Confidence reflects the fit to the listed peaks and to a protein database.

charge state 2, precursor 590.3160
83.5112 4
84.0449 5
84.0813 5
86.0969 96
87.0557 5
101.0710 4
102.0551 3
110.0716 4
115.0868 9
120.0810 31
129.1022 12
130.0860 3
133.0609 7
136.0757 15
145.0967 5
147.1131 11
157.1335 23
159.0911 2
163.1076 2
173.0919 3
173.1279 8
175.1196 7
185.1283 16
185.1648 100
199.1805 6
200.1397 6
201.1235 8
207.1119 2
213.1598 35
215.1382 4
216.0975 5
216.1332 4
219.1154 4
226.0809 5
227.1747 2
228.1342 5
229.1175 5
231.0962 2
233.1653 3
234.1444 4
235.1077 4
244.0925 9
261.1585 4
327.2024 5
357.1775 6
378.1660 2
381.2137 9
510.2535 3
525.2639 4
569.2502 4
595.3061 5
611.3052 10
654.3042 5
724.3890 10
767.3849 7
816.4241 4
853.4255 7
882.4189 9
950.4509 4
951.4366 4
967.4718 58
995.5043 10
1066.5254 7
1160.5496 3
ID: ALLDIEYQSK
Match confidence: confident, 99%
Monoisotopic mass: 1178.6183 Da; Precursor mass error: -0.7 ppm; Matched intensity: 35%; Residues whose order the peaks leave open: A1-L2, Y7-Q8
Fragment annotation:
86.0969  imm. L/I
157.1335  a(2)
185.1283  b(2)
136.0757  imm. Y
129.1022  y(1)-H2O
147.1131  y(1)
995.5043  y(8)
882.4189  y(7)
767.3849  y(6)
84.0813  imm. K-NH3
84.0449  imm. E-H2O
654.3042  y(5)
525.2639  y(4)
101.0710  imm. Q
234.1444  y(2)
216.1332  y(2)-H2O
130.0860  y(1)-NH3
102.0551  imm. E

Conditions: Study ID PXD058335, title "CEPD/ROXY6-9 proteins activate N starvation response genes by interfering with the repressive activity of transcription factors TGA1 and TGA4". The sample was taken from Arabidopsis thaliana. Conditions of this sample: strain: Col-0; material: root; treatment: biotin 150 µM, 1 h; extract: streptavidin pull-down of biotinylated proteins. The digestion used trypsin. MS used: Q Exactive HF. Peaks come from MaxQuant's processed lists, in which most multiply charged fragments are given as 1+.